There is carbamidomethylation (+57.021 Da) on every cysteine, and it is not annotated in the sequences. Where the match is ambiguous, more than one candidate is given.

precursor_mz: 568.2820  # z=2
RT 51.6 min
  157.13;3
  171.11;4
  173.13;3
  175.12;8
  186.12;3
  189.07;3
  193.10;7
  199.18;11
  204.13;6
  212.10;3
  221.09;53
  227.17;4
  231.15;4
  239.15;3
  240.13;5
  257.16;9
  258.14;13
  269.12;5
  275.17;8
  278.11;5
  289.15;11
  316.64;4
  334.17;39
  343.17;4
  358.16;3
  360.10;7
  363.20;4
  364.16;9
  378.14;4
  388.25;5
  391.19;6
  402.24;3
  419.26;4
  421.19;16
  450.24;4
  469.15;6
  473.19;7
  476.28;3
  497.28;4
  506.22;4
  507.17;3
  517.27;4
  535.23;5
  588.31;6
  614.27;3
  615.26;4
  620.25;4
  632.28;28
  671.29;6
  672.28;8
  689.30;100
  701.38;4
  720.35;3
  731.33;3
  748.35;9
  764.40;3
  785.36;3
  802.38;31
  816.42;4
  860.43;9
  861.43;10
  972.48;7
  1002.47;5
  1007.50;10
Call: YGLLGPNGCGK (prob. 0.99)
Calculated mass: 1134.5492 Da; Mass error: +0.2 ppm; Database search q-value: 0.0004; Residues the ladder does not order: G10-K11
Fragment ions:
mz,ion
689.30,y7
221.09,b2
334.17,b3
802.38,y8
632.28,y6
421.19,y4
199.18,internal LL-CO
364.16,y3
672.28,y7-NH3
193.10,a2
972.48,y10
204.13,y2
535.23,y5
269.12,internal GPN
171.11,internal GL
615.26,y6-NH3
316.64,y6 2+
227.17,internal LL
212.10,internal PN
785.36,y8-NH3
186.12,y2-H2O

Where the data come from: Proteolysis was carried out with trypsin. Spectra from Q Exactive.